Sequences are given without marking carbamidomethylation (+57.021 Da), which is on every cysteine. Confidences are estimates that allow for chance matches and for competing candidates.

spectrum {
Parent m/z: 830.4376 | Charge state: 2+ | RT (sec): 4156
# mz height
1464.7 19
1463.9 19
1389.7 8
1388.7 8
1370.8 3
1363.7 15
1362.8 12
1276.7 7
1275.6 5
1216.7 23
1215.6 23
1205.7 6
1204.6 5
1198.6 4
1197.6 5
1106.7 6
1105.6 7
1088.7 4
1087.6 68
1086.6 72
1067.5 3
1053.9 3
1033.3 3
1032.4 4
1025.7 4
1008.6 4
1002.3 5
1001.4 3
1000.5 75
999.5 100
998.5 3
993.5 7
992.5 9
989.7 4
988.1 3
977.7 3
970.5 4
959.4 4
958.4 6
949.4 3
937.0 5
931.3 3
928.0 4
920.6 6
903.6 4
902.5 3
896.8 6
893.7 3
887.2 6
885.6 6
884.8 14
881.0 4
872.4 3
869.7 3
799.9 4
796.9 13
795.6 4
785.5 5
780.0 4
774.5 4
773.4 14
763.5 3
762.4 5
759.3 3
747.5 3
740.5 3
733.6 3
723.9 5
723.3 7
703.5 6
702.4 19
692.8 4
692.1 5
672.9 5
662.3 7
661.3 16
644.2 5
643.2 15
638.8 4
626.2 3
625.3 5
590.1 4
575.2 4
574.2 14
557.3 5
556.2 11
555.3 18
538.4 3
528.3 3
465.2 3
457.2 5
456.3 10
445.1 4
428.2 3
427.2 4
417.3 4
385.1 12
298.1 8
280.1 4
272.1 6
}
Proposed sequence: PVTFESPEAFVALPR
How sure: 0.99
Also possible: -
Elemental formula: C78H118N18O22
Mass error: -3.7 ppm
Explained intensity: 59%
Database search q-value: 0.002
Specificity: one end was not made by the enzyme
Stretches of unproven order: P1-V2, P14-R15
Fragment annotation:
m/z 272.1: y2
m/z 280.1: b3-H2O
m/z 298.1: b3
m/z 385.1: y3
m/z 417.3: a4
m/z 427.2: b4-H2O
m/z 445.1: b4
m/z 456.3: y4
m/z 555.3: y5
m/z 574.2: b5
m/z 575.2: b5 isotope
m/z 643.2: b6-H2O
m/z 644.2: b6-H2O isotope
m/z 661.3: b6
m/z 662.3: b6 isotope
m/z 702.4: y6
m/z 703.5: y6 isotope
m/z 773.4: y7
m/z 774.5: y7 isotope
m/z 902.5: y8
m/z 958.4: b9
m/z 959.4: b9 isotope
m/z 999.5: y9
m/z 1000.5: y9 isotope
m/z 1086.6: y10
m/z 1105.6: b10
m/z 1106.7: b10 isotope
m/z 1197.6: y11-H2O
m/z 1204.6: b11
m/z 1215.6: y11
m/z 1275.6: b12
m/z 1362.8: y12
m/z 1370.8: b13-H2O
m/z 1388.7: b13
m/z 1389.7: b13 isotope
m/z 1463.9: y13
m/z 1464.7: y13 isotope

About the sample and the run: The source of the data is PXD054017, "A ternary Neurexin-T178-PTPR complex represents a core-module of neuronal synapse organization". Organisms in this study: Mus musculus and Rattus norvegicus. Recorded for this sample: material: brain membrane fraction; treatment: affinity purification with anti-NRX1-3; method: Orbitrap Elite, CID top10. Enzyme used for proteolysis: trypsin. Acquired with CID fragmentation. Low-resolution MS/MS; allow 0.5 m/z on fragment masses.